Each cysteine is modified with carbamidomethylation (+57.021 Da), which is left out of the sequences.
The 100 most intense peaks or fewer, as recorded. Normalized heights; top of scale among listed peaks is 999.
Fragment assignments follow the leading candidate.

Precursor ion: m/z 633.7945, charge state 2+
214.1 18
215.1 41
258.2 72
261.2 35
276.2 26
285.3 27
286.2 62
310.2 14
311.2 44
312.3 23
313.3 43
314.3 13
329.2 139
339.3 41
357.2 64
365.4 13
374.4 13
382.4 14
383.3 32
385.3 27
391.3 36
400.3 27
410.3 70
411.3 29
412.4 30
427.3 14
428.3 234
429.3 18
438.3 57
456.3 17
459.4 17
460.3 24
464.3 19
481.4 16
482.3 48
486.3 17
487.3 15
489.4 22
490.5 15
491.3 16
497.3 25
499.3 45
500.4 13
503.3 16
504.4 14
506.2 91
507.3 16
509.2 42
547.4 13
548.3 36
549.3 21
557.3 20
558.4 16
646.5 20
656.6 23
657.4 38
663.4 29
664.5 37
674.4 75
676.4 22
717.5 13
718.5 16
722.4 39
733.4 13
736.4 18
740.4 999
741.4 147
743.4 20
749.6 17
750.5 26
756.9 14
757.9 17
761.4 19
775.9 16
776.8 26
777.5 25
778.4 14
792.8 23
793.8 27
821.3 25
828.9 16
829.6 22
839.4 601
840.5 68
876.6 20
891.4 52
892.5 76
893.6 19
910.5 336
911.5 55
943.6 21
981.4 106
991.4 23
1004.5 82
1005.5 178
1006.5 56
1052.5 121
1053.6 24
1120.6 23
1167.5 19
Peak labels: 276.2 [y2], 391.3 [y3], 506.2 [y4], 740.4 [y6], 839.4 [y7], 910.5 [y8], 981.4 [y9], 1052.5 [y10], 215.1 [b2], 286.2 [b3], 357.2 [b4], 428.3 [b5], 674.4 [b7], 991.4 [b10], 1120.6 [b11], 722.4 [y6-18], 892.5 [y8-18], 339.3 [b4-18], 410.3 [b5-18], 329.2 [a4], 400.3 [a5], 499.3 [a6], 429.3 [b5 M+1], 507.3 [y4 M+1], 741.4 [y6 M+1], 840.5 [y7 M+1], 893.6 [y8-18 M+1], 911.5 [y8 M+1], 1053.6 [y10 M+1]
Proposed peptides:
1. VDAAAVFSDDEK, probability 0.99
Mods: none; Calculated monoisotopic mass: 1265.5776 Da; Matched intensity: 65%; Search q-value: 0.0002; Source protein: Alkylphosphonate ABC transporter (B9G79_14220, A0A1Z3NAY7); Location: 187-198; Protein's organism: Bdellovibrio bacteriovorus; Residues whose order the peaks leave open: V1-D2

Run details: Experimental condition: organism: Bdellovibrio bacteriovorus; material: cells; extract: sucrose gradient top fraction (soluble cytosolic proteins); method: LTQ Orbitrap Velos, CID, 120 min stepped gradient. The protein sample was treated with trypsin for digestion. The experiment used CID for fragmentation. Fragments were measured at unit resolution, so match them within 0.5 m/z.